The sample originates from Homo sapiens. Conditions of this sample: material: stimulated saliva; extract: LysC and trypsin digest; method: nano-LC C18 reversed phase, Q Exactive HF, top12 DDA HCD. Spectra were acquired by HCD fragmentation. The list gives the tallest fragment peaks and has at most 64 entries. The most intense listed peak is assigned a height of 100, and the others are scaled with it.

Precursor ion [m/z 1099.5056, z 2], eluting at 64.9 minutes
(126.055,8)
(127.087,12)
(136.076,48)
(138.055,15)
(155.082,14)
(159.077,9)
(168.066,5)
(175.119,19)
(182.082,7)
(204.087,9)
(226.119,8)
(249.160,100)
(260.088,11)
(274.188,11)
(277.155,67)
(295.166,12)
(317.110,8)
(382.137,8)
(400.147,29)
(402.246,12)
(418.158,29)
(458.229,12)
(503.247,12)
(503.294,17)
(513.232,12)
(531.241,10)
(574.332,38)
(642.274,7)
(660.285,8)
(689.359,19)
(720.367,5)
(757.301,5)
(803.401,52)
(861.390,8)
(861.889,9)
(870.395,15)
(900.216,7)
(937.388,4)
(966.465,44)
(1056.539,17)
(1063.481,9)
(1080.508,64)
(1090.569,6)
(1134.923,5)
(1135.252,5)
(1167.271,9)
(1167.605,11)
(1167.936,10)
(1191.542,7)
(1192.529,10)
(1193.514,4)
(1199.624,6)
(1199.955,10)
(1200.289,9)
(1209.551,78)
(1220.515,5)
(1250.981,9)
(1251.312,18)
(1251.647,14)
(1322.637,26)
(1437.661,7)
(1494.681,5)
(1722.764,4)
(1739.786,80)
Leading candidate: (+42.01)-KC(+57.02)KTGSGDIENYNDATQVR
Confidence in the match: fairly high
Mods: acetylation on the N-terminus and carbamidomethylation on C2
Elemental formula: C89H144N28O35S
Precursor error: -4.7 ppm
Matched intensity: 53%
Peaks accounted for: 1739.786 is y16+; 1209.551 is y10+; 1080.508 is y9+; 803.401 is y7+; 136.076 is immonium Y; 966.465 is y8+; 574.332 is y5+; 1322.637 is y11+; 689.359 is y6+; 175.119 is y1+; 503.294 is y4+; 870.395 is y16++; 402.246 is y3+; 274.188 is y2+; 260.088 is int(SGD); 1192.529 is y10-NH3+; 861.889 is y16-NH3++; 159.077 is int(TG); 1063.481 is y9-NH3+; 317.110 is int(GSGD); 861.390 is y16-H2O++; 1191.542 is y10-H2O+; 1437.661 is y12+; 1494.681 is y13+; 1722.764 is y16-NH3+